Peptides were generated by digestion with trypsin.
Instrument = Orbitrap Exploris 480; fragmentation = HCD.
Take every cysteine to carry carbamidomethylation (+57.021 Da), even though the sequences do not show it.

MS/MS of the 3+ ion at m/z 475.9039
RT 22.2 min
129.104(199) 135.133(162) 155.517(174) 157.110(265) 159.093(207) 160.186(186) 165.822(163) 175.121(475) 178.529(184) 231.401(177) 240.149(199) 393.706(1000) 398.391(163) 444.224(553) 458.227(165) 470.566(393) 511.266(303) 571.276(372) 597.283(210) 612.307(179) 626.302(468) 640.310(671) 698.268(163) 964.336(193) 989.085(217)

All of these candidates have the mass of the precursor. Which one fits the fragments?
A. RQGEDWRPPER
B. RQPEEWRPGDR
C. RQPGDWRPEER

Answer B: RQPEEWRPGDR.

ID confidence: very high
Assignments: 157.110 is y1-H2O; 159.093 is imm. W; 175.121 is y1; 393.706 is y6^2; 444.224 is y4; 458.227 is y7^2; 511.266 is b4; 571.276 is y9^2; 626.302 is b10^2; 640.310 is b5